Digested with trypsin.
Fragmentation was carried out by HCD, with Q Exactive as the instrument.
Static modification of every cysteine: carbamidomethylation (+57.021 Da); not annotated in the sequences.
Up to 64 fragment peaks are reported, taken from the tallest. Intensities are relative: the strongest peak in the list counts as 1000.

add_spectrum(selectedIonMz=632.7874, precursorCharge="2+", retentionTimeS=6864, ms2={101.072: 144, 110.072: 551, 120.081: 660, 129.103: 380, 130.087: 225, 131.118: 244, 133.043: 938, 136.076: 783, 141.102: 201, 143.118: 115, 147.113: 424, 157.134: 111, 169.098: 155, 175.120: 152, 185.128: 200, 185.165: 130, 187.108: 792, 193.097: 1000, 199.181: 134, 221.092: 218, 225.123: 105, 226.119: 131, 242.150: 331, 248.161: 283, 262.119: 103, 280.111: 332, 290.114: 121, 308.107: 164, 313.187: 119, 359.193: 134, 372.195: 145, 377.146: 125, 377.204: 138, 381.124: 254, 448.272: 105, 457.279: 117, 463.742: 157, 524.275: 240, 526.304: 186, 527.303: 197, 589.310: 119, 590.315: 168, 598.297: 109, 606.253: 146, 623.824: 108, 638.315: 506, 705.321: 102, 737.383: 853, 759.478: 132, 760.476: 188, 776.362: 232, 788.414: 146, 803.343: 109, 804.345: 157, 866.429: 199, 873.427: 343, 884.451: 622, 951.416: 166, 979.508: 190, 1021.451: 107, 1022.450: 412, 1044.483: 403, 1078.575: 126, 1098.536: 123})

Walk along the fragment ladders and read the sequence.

The precursor ion (m/z 632.7874, charge 2+) has a neutral mass of 1263.560 Da.

From the C-terminus, the y series, with water plus one proton (19.018) as its origin:
y1 147.113: +128.095 = K
y2 248.161: +101.048 = T
y3 377.204: +129.043 = E
y4 524.275: +147.071 = F
y5 638.315: +114.040 = N
y6 737.383: +99.068 = V
y7 884.451: +147.068 = F
y8 1044.483: +160.032 = C(+57.02)
MH+ exceeds the last y ion by 220.08, corresponding to a mass that would fit G + Y

b series, N-terminal residue first, counted from a proton (1.007):
b2 221.092: +220.085 = a mass that would fit G + Y
b3 381.124: +160.032 = C(+57.02)

These singly charged ions give only part of the sequence: [gap 220.085]CFVNFETK.

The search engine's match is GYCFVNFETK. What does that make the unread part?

220.085: GY, 220.085 by calculation
The whole peptide comes to 1263.559 Da, against 1263.560 measured.

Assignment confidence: 0.99
Fragment annotation: 147.113 [y1+], 248.161 [y2+], 377.204 [y3+], 524.275 [y4+], 638.315 [y5+], 737.383 [y6+], 884.451 [y7+], 1044.483 [y8+], 221.092 [b2+], 381.124 [b3+], 129.103 [y1-H2O+], 130.087 [y1-NH3+], 359.193 [y3-H2O+], 193.097 [a2+], 262.119 [internal NF], 280.111 [internal CF-CO], 308.107 [internal CF], 120.081 [F immonium], 133.043 [C(cam) immonium], 136.076 [Y immonium]